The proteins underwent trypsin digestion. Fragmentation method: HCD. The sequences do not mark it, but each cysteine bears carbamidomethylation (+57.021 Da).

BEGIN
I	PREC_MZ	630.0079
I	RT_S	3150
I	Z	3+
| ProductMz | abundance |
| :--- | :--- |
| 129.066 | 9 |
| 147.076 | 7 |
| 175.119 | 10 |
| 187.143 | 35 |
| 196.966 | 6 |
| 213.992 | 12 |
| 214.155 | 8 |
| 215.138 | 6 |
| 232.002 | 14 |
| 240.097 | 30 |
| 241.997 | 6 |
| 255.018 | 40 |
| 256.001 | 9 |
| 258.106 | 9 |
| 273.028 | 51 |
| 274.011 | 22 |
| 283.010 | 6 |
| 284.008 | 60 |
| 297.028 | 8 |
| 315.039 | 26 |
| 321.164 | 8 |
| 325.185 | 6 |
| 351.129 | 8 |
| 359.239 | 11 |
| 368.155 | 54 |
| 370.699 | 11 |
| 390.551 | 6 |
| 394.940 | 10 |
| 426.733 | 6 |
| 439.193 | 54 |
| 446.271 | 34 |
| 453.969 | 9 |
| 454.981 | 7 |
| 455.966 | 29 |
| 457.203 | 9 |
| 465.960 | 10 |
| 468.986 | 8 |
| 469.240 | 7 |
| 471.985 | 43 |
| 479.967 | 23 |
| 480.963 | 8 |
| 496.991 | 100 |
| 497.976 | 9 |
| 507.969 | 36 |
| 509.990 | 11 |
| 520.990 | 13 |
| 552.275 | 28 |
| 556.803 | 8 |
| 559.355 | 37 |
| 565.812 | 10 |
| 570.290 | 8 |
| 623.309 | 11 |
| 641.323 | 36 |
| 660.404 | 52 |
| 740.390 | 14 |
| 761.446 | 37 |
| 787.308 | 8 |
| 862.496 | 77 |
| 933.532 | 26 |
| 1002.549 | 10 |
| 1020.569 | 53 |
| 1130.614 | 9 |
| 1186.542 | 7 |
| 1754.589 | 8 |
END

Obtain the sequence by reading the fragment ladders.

The precursor is at m/z 630.0079, its charge is 3+, and its neutral mass is 1887.002 Da.

Reading the y ions from the C-terminus, with water plus a proton (19.018) as the start:
y1 175.119: +156.101 = R
y3 359.239: +184.120 = perhaps A + L/I (order unknown)
y4 446.271: +87.032 = S
y5 559.355: +113.084 = L/I
y6 660.404: +101.049 = T
y7 761.446: +101.042 = T
y8 862.496: +101.050 = T
y9 933.532: +71.036 = A
y10 1020.569: +87.037 = S
MH+ - last y ion: 867.44 = a stretch that the mass alone does not identify

b ladder (N-terminus first), start = proton (1.007):
b2 258.106: +257.099 = perhaps A + W, or C(+57.02) + P, or E + Q (order unknown)
b4 457.203: +199.097 = perhaps A + Q (order unknown)
b5 570.290: +113.087 = L/I
b6 641.323: +71.033 = A
b7 740.390: +99.067 = V

b 740.390 plus y 1020.569 differs from the neutral mass plus two protons by 128.06 = Q

What the steps support is [257.099][199.097]LAVQSATTTLS[184.120]R; they leave the rest open. I and L are not distinguished.

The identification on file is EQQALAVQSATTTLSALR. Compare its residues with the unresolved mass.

The gap of 257.099 is EQ, calculated 257.101.
The gap of 199.097 is QA, calculated 199.096.
The gap of 184.120 is AL, calculated 184.121.
Its calculated mass is 1887.006 Da, and the precursor gives 1887.002.

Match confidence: secure, 99%
Identified fragments:
  175.12 y(1)
  187.14 int. TL-CO
  215.14 int. TL
  240.10 b(2)-H2O
  258.11 b(2)
  359.24 y(3)
  368.16 b(3)-H2O
  439.19 b(4)-H2O
  446.27 y(4)
  457.20 b(4)
  552.28 b(5)-H2O
  559.36 y(5)
  565.81 y(11)-H2O++
  570.29 b(5)
  623.31 b(6)-H2O
  641.32 b(6)
  660.40 y(6)
  740.39 b(7)
  761.45 y(7)
  862.50 y(8)
  933.53 y(9)
  1002.55 y(10)-H2O
  1020.57 y(10)
  1130.61 y(11)-H2O